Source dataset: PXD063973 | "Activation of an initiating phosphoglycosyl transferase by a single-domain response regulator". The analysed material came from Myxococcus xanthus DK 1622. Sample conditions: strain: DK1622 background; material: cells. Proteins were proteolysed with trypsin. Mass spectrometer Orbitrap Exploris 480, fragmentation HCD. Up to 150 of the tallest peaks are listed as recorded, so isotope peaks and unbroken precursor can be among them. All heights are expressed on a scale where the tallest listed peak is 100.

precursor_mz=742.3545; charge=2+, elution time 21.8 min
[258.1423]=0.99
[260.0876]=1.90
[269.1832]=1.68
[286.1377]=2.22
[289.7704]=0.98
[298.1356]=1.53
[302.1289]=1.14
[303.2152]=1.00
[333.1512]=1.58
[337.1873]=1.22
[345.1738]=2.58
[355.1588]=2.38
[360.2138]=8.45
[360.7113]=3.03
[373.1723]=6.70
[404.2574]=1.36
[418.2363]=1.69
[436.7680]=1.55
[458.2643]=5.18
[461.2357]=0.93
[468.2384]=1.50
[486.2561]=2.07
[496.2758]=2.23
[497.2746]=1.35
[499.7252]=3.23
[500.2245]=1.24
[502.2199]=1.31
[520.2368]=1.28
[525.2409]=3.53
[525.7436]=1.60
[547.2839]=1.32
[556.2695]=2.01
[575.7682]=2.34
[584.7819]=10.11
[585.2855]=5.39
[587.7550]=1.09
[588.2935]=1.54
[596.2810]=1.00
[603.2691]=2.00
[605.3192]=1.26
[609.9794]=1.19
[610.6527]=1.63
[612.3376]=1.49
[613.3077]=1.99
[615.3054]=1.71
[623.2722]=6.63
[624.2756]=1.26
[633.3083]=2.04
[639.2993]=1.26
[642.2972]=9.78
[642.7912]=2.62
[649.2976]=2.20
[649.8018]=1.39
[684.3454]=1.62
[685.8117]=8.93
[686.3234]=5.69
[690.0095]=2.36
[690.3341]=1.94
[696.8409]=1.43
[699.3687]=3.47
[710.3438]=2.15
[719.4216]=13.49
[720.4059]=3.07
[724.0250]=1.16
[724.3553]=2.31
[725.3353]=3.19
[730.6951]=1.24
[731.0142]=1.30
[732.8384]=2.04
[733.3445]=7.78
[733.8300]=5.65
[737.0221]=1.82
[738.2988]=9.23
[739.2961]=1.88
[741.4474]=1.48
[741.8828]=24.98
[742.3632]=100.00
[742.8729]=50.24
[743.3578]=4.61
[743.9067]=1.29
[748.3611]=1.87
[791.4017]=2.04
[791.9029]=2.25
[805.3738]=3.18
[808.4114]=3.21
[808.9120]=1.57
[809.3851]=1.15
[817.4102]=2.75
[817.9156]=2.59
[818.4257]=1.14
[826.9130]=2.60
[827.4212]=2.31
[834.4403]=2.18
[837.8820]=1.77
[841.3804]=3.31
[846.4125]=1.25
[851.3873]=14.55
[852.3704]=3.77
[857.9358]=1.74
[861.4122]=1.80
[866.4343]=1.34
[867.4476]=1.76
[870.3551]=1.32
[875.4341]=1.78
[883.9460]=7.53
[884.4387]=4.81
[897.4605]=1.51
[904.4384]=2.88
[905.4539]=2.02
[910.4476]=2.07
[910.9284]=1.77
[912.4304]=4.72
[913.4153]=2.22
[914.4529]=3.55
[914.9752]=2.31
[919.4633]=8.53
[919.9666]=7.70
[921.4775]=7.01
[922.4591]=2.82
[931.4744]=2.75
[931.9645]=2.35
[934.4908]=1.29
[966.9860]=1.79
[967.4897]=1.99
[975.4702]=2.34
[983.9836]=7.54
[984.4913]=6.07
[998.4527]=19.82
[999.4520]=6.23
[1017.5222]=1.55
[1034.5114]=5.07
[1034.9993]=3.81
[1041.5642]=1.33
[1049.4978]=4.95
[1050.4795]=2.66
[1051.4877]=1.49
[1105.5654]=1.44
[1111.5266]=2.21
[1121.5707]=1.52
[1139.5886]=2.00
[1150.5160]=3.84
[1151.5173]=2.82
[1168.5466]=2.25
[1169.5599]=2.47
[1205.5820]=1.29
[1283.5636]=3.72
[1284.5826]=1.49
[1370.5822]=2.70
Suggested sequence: LSDGLFLDC(cam)C(cam)RK
Chance of being right: 0.99
Mods: carbamidomethylation on C9 and carbamidomethylation on C10
Formula: C62H102N18O20S2
Calculated mass: 1482.6959 Da
Intensity explained: 24%
Bonds covered: 9 of 11
Protein's organism: Myxococcus xanthus
Precursor neutral mass: 1482.694 Da
Order not fixed by the main ion series: R11-K12
Fragment ions: 260.0876 [SDG internal]; 286.1377 [DGL internal]; 298.1356 [b3-H2O]; 303.2152 [y2]; 345.1738 [a4]; 355.1588 [b4-H2O]; 373.1723 [b4]; 468.2384 [b5-H2O]; 486.2561 [b5]; 499.7252 [y7++]; 500.2245 [y7++ isotope]; 556.2695 [y8++]; 575.7682 [y9-H2O++]; 584.7819 [y9++]; 585.2855 [y9++ isotope]; 615.3054 [b6-H2O]; 623.2722 [y4]; 624.2756 [y4 isotope]; 642.2972 [y10++]; 685.8117 [y11++]; 733.3445 [prec-H2O++]; 733.8300 [prec-NH3++]; 738.2988 [y5]; 739.2961 [y5 isotope]; 851.3873 [y6]; 998.4527 [y7]; 999.4520 [y7 isotope]; 1111.5266 [y8]; 1168.5466 [y9]; 1169.5599 [y9 isotope]; 1283.5636 [y10]
Probably co-isolated: NAFTHAMYEAATR/2 at m/z 741.84, with 418.2363 [y4]; 547.2839 [y5]; 710.3438 [y6]; 841.3804 [y7]